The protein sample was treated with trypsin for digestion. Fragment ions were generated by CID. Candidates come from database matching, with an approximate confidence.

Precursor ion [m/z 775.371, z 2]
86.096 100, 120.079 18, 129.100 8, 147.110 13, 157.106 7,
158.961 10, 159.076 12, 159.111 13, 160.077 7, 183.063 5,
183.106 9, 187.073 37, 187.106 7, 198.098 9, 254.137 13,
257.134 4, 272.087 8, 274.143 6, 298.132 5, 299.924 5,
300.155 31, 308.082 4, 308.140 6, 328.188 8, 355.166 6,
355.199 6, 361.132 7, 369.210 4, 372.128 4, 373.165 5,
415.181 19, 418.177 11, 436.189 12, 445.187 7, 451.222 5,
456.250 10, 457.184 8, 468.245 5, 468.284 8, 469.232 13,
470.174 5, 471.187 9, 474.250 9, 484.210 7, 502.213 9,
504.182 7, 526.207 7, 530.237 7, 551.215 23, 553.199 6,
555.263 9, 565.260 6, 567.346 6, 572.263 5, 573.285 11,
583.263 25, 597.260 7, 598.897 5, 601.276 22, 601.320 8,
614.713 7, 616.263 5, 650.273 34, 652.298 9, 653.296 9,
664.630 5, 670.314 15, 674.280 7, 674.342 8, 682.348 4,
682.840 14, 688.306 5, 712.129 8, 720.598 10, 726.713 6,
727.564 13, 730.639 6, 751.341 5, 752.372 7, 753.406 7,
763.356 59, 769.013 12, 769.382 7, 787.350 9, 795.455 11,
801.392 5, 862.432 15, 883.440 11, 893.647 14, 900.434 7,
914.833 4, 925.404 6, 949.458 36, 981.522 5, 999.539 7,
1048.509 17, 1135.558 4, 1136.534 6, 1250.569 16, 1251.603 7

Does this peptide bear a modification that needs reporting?
Yes, report carbamidomethylation on C13.

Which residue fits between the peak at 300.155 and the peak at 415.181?
The residue matching the gap of 115.026 is aspartate (D), residue mass 115.027.

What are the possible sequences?
DALDSVSVLVDEC(cam)K - 99%

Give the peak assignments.
| m/z | ion |
|---|---|
| 86.10 | imm L/I |
| 159.08 | a2 |
| 159.11 | int SV-28 |
| 187.07 | b2 |
| 187.11 | int SV |
| 300.16 | b3 |
| 328.19 | int LVD |
| 415.18 | b4 |
| 418.18 | y3-18 |
| 436.19 | y3 |
| 484.21 | b5-18 |
| 502.21 | b5 |
| 551.22 | y4 |
| 573.29 | a6 |
| 583.26 | b6-18 |
| 601.28 | b6 |
| 650.27 | y5 |
| 670.31 | b7-18 |
| 682.35 | y12^2 |
| 688.31 | b7 |
| 763.36 | y6 |
| 769.38 | b8-18 |
| 862.43 | y7 |
| 949.46 | y8 |
| 981.52 | b10-18 |
| 999.54 | b10 |
| 1135.56 | y10 |
| 1250.57 | y11 |

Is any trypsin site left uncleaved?
No missed sites.

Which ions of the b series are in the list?
b2, b3, b4, b5, b6, b7 and b10.

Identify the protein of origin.
DNA polymerase sliding clamp (dnaN, I3R107), residues 13 to 26.